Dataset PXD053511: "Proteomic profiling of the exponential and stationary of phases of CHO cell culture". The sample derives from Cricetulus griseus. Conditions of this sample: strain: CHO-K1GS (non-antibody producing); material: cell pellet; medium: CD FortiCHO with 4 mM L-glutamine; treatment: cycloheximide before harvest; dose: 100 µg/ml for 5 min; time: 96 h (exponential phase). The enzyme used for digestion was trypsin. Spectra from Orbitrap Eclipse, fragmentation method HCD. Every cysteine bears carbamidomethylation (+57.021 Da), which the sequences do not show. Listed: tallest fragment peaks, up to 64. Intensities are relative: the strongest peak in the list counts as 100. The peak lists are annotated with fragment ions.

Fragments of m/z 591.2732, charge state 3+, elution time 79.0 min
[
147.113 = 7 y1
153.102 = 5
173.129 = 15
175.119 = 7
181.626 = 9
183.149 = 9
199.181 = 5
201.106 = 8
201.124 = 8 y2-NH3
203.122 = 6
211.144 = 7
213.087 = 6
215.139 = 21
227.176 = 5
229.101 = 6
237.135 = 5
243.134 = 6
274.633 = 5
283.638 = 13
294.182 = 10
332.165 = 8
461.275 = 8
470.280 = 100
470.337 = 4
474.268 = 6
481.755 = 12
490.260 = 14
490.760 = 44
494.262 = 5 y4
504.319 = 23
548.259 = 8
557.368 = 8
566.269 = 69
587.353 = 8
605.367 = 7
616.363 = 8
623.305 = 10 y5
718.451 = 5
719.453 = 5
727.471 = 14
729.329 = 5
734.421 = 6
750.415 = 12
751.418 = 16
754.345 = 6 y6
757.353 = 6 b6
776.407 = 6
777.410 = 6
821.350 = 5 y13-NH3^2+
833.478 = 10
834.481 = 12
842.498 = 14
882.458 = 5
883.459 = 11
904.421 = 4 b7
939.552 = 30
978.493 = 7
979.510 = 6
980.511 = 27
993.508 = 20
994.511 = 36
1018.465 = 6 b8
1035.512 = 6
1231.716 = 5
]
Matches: {"LYDHIDFNMEEFAK": "fairly high"}
Elemental formula: C81H114N18O25S
Calculated mass: 1770.7923 Da
Bonds covered: 6 of 13
Source protein: Cytosolic non-specific dipeptidase (Cndp2, G3I692)
Location: 276-289
Precursor neutral mass: 1770.798 Da
Order not shown by the fragments: L1-D6, E11-A13
Probable second peptide in the scan: HVNTNPLCDLTPIFK/3 at m/z 590.31, with b2 at 237.135 | y2 at 294.182 | y4 at 504.319 | b5 at 566.269 | y5 at 605.367 | y6 at 718.451 | b7 at 776.407 | y7 at 833.478 | y8 at 993.508